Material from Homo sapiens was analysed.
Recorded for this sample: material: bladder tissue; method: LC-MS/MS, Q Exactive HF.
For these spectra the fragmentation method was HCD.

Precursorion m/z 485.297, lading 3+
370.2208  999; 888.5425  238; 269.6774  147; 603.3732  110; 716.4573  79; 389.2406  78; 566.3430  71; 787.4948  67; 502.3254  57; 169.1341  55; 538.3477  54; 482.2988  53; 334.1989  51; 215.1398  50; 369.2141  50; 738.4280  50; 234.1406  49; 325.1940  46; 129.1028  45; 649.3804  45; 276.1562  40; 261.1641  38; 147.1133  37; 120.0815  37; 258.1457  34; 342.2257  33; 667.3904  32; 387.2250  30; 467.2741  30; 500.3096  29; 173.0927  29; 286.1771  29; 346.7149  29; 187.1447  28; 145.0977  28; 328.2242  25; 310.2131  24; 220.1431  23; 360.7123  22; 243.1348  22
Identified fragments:
mz,ion
147.1133,y1
276.1562,y2
389.2406,y3
502.3254,y4
603.3732,y5
716.4573,y6
787.4948,y7
888.5425,y8
370.2208,b3
467.2741,b4
234.1406,b4^2
566.3430,b5
667.3904,b6
334.1989,b6^2
738.4280,b7
129.1028,y1-H2O
258.1457,y2-H2O
325.1940,b6-H2O^2
360.7123,b7-H2O^2
342.2257,a3
538.3477,a5
145.0977,internal TA-CO
173.0927,internal TA
187.1447,internal LT-CO
215.1398,internal LT
243.1348,internal LE
286.1771,internal TAL
310.2131,internal LTL-H2O
328.2242,internal LTL
369.2141,internal PVTA
387.2250,internal TALT
482.2988,internal PVTAL
Ranking:
#1 RVNPVTALTLLEK - 99%
Calculated monoisotopic mass: 1452.8664 Da
Bonds covered: 10 of 12
From protein: Exocyst complex component 6B (EXOC6B, Q9Y2D4)
Location: 758-770
Precursor neutral mass: 1452.869 Da
Order taken from the database: R1-N3